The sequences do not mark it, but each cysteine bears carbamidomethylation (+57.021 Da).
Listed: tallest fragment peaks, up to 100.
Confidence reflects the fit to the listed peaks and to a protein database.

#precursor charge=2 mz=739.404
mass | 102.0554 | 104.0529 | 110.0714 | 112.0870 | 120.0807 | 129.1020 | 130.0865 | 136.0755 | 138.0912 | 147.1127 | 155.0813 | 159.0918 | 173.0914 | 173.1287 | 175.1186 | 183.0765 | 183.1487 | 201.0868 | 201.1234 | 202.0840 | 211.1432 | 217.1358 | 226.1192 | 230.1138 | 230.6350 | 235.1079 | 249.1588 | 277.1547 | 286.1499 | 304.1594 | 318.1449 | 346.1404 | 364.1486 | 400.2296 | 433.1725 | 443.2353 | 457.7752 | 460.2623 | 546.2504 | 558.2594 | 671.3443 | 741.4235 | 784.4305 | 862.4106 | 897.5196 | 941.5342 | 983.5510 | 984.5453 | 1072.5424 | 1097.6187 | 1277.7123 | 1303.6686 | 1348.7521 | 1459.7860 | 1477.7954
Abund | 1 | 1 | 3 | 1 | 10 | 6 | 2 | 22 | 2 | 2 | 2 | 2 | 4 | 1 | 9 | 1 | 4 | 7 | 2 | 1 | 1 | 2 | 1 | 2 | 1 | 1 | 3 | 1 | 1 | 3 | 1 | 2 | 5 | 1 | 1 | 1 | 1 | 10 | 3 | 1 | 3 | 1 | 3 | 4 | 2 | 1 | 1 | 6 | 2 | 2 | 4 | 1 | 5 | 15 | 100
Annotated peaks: 175.1186 y1, 304.1594 y2, 460.2623 y3, 457.7752 y7++, 1277.7123 y10, 1348.7521 y11, 201.0868 b2, 364.1486 b3, 1303.6686 b11, 286.1499 y2-H2O, 443.2353 y3-NH3, 558.2594 y4-NH3, 671.3443 y5-NH3, 784.4305 y6-NH3, 897.5196 y7-NH3, 983.5510 y8-H2O, 984.5453 y8-NH3, 1097.6187 y9-NH3, 183.0765 b2-H2O, 346.1404 b3-H2O, 546.2504 b5-H2O, 102.0554 a1, 173.0914 a2, 1477.7954 p, 112.0870 immonium R-NH3, 136.0755 immonium Y
Best hit: EAYLSILLDRER (prob. 99%)
Elemental formula: C65H108N18O21
Neutral mass: 1476.793 Da
Stretches of unproven order: L4-S5, I6-D9

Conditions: Peptides were generated by digestion with trypsin. Recorded on Q Exactive. Note that fragments of known charge are reported as if singly charged.